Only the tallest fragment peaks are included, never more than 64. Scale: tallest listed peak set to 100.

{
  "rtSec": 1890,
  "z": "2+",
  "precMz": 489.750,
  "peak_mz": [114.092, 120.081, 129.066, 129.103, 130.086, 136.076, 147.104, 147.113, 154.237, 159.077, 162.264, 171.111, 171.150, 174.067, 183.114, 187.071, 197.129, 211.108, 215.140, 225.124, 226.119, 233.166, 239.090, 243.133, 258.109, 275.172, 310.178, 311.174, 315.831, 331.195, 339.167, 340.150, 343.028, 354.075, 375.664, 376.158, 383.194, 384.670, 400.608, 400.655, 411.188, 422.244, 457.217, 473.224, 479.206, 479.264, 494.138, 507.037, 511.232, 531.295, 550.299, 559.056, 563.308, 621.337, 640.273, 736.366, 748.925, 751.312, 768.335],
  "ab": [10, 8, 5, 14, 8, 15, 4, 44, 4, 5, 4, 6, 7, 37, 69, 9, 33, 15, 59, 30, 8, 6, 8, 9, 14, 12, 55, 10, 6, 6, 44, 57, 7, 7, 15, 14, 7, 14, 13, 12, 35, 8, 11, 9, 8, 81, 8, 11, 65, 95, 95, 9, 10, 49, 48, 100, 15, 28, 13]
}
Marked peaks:
147.113  y1
275.172  y2
422.244  y3
479.264  y4
550.299  y5
621.337  y6
311.174  y6 2+
736.366  y7
243.133  b2
129.103  y1-H2O
130.086  y1-NH3
225.124  b2-H2O
340.150  b3-H2O
411.188  b4-H2O
215.140  a2
129.066  internal AG
159.077  internal DA-CO
187.071  internal DA
258.109  internal DAA
120.081  imm(F)
Best match: Q(+0.98)LDAAGFQK
Conf.: confident
Modified residues: deamidation on Q1; Chemical formula: C43H67N11O15; Theoretical neutral mass: 977.4818 Da; Cleavages seen: 7 of 8; From protein: Neuronal calcium sensor 1 (NCS1, P62166); Position in protein: 42-50; Species: Homo sapiens; Neutral mass: 977.485 Da

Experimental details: This sample is of Homo sapiens origin. The data were collected using HCD fragmentation.